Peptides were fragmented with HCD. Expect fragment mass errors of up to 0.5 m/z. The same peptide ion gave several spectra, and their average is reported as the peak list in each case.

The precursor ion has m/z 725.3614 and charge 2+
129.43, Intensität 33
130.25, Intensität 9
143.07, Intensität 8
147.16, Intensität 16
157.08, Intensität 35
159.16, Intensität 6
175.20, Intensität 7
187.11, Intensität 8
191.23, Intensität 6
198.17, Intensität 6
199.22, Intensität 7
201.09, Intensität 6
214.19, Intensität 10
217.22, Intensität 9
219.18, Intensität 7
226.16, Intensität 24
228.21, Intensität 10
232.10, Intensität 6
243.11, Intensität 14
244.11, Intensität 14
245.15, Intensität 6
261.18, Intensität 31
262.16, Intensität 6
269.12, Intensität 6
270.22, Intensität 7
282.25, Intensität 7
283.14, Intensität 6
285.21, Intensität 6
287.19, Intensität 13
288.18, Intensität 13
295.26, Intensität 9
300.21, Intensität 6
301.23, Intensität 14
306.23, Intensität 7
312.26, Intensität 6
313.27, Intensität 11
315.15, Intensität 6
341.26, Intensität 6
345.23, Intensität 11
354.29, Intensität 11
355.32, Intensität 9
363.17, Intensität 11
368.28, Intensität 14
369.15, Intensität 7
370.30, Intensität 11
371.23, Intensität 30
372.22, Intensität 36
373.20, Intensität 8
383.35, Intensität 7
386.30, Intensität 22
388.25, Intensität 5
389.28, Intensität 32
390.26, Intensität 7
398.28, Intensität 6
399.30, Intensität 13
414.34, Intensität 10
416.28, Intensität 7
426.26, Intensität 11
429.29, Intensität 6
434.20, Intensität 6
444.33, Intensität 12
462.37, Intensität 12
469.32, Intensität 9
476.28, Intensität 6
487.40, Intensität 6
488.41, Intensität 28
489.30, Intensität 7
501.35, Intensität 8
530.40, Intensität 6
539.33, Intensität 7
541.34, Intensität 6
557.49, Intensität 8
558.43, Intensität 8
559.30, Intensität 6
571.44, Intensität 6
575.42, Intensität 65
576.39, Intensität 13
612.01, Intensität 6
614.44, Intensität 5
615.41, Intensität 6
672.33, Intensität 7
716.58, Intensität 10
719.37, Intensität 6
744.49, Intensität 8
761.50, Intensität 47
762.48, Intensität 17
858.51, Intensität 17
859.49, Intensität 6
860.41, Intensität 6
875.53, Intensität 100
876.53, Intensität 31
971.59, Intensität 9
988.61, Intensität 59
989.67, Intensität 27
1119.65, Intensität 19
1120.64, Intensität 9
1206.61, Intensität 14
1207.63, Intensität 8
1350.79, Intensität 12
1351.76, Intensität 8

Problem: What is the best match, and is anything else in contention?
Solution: VGSSMINWSVQNK
Confidence: 0.99

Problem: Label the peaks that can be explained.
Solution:
147.16 → y1
157.08 → b2
159.16 → imm(W)
226.16 → b3-H2O
244.11 → b3
261.18 → y2
313.27 → b4-H2O
371.23 → y3-H2O
372.22 → y3-NH3 or y6-H2O++
389.28 → y3
390.26 → y3 13C
434.20 → a5
444.33 → b5-H2O
462.37 → b5
488.41 → y4
489.30 → y4 13C
575.42 → y5 or b6
672.33 → b7-NH3
716.58 → precursor-H2O++
744.49 → y6-NH3
761.50 → y6
762.48 → y6 13C
858.51 → b8-NH3 or y7-NH3
875.53 → y7
876.53 → y7 13C
971.59 → y8-NH3
988.61 → y8
989.67 → y8 13C
1119.65 → y9
1120.64 → y9 13C
1206.61 → y10
1207.63 → y10 13C
1350.79 → y12
1351.76 → y12 13C

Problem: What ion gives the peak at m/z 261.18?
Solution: That's y2 at m/z 261.18, in other words the last 2 residues (NK), charge 1+.

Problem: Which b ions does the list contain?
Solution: b2, b3 and b5.

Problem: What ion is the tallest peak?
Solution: m/z 875.53, ion y7, the last 7 residues (NWSVQNK), charge 1+.